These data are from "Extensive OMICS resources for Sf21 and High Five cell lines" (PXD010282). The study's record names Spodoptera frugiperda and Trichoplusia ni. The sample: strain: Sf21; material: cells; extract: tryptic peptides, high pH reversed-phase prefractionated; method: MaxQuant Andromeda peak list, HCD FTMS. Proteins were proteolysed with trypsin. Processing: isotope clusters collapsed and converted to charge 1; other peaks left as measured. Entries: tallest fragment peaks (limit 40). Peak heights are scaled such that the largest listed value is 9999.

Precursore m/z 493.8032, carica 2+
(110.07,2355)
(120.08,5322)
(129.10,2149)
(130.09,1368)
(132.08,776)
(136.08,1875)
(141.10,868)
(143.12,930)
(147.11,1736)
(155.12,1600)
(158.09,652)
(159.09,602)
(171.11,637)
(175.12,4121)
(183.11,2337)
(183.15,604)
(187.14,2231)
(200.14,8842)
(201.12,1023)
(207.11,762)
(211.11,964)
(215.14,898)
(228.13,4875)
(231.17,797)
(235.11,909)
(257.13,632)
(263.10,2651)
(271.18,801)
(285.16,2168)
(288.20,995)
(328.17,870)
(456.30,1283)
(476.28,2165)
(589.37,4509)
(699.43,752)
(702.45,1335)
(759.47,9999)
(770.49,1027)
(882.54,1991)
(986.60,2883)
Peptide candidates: {"NLGILSTLR": "high"}
Modifications: none | Precursor error: -0.2 ppm | Cleavages seen: 6 of 8 | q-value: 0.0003 | Measured neutral mass: 985.592 Da | Order not fixed by the main ion series: N1-L2, S6-T7
Interpreted peaks: 759.47 -> y7+, 200.14 -> a2+, 228.13 -> b2+, 589.37 -> y5+, 175.12 -> y1+, 986.60 -> p+, 183.11 -> internal LS-H2O, 187.14 -> internal TL-CO, 285.16 -> b3+, 476.28 -> y4+, 702.45 -> y6+, 201.12 -> internal LS, 288.20 -> y2+, 211.11 -> b2-NH3+, 143.12 -> internal LG-CO, 215.14 -> internal TL, 271.18 -> y2-NH3+, 158.09 -> y1-NH3+, 171.11 -> internal LG